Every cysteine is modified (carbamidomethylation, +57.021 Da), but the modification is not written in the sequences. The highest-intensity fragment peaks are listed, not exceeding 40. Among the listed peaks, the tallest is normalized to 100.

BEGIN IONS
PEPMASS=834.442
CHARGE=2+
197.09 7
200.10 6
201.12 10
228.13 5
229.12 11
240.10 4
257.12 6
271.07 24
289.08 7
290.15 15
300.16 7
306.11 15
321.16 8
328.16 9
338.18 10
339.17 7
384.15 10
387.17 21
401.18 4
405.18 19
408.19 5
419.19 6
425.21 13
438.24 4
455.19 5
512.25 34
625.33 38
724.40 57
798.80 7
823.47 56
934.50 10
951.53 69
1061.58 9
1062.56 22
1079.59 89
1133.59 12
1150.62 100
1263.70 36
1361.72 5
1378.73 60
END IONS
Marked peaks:
| m/z | ion |
|---|---|
| 338.18 | y2 |
| 425.21 | y3 |
| 512.25 | y4 |
| 625.33 | y5 |
| 724.40 | y6 |
| 823.47 | y7 |
| 951.53 | y8 |
| 1079.59 | y9 |
| 1150.62 | y10 |
| 1263.70 | y11 |
| 1378.73 | y12 |
| 290.15 | b2 |
| 405.18 | b3 |
| 321.16 | y2-NH3 |
| 408.19 | y3-NH3 |
| 934.50 | y8-NH3 |
| 1061.58 | y9-H2O |
| 1062.56 | y9-NH3 |
| 1133.59 | y10-NH3 |
| 387.17 | b3-H2O |
| 200.10 | internal AQ |
| 201.12 | internal LS |
| 228.13 | internal QV |
| 229.12 | internal DL |
| 257.12 | internal QQ |
| 300.16 | internal DLA |
| 306.11 | internal W[Trp->Kynurenin]D |
| 328.16 | internal AQQ |
| 419.19 | internal W[Trp->Kynurenin]DL |
Plausible peptides:
  VW[Trp->Kynurenin]DLAQQVVLSSYR (confidence 0.90)
Modified residues: oxidation to kynurenine on W2
Molecular formula: C75H118N20O23
Monoisotopic mass: 1666.8679 Da
Backbone bonds with an ion: 11 of 13
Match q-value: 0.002
From protein: Methylosome protein WDR77 (WDR77, Q9BQA1)
Organism: Homo sapiens

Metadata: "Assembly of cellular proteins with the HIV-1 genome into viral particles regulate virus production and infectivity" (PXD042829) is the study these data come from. Origin (species): Homo sapiens. Protease for the digest: trypsin. What were the spectra measured on? Q Exactive. These are deconvoluted peaks, so an ion of higher charge, the precursor included, can appear at its 1+ m/z.